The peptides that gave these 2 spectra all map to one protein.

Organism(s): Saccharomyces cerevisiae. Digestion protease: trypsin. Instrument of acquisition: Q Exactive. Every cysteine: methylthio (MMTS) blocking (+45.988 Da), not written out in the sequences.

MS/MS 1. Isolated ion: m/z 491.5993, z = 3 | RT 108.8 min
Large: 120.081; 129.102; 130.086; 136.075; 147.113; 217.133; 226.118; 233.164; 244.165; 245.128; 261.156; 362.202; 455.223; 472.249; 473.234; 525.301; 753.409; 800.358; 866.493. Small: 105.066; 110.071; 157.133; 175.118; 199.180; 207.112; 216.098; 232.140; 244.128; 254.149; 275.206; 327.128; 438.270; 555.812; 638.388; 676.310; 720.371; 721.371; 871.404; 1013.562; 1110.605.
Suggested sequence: FSQPFLDISYKK - 0.99
What each peak is: immonium F at 120.081 | internal PFLD at 473.234 | y1-H2O at 129.102 | y1 at 147.113 | y7 at 866.493 | y4 at 525.301 | y6 at 753.409 | immonium Y at 136.075 | y1-NH3 at 130.086 | a2 at 207.112 | y9 at 1110.605 | y5 at 638.388 | y2 at 275.206 | y8 at 1013.562 | y9^2+ at 555.812 | y4-H2O^2+ at 254.149 | b6 at 720.371 | y3 at 438.270

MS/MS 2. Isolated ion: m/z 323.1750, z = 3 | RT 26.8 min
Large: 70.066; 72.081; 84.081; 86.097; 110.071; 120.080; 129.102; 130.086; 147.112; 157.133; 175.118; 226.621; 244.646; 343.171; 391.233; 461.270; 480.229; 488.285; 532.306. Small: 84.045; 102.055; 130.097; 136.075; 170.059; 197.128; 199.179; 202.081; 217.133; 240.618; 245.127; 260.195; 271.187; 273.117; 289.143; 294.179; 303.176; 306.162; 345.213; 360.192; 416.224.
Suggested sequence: RADHPPFK - 0.99
What each peak is: immonium P at 70.066 | b3 at 343.171 | immonium H at 110.071 | immonium K-NH3 at 84.081 | b4 at 480.229 | y1-H2O at 129.102 | y1 at 147.112 | y3 at 391.233 | y4^2+ at 244.646 | y1-NH3 at 130.086 | immonium F at 120.080 | y4 at 488.285 | internal PF-CO at 217.133 | y2 at 294.179 | b4^2+ at 240.618 | b5^2+ at 289.143 | internal PF at 245.127

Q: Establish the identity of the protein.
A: E4 ubiquitin-protein ligase UFD2 (UFD2, P54860).

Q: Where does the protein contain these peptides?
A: RADHPPFK (297-304), FSQPFLDISYKK (322-333).

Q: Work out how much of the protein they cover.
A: 20 of 961 residues, which is 2%.